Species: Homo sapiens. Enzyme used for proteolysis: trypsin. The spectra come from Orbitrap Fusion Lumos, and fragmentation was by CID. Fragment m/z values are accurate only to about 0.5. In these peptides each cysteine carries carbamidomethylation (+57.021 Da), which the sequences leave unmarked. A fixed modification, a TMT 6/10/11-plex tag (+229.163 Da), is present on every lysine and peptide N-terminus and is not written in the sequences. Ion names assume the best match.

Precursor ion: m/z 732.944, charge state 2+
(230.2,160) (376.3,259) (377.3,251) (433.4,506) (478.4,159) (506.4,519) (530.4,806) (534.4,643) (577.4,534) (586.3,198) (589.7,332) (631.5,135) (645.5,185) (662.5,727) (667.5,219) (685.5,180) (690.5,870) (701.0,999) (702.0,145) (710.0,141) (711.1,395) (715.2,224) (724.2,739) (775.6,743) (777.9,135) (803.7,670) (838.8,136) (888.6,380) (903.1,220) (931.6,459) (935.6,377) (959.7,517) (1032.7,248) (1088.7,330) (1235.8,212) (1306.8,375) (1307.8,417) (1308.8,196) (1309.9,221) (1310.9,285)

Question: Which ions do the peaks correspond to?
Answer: 376.3 y1+, 433.4 y2+, 534.4 y3+, 662.5 y4+, 775.6 y5+, 888.6 y6+, 959.7 y7+, 1088.7 y8+, 377.3 b1+, 506.4 b2+, 577.4 b3+, 690.5 b4+, 803.7 b5+, 931.6 b6+, 1032.7 b7+, 645.5 y4-NH3+, 478.4 a2+, 724.2 parent-H2O++

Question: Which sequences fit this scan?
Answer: FEALLQTGK - confident, 99%

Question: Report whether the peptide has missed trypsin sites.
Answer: Missed cleavages: none.

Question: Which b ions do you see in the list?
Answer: b1, b2, b3, b4, b5, b6 and b7.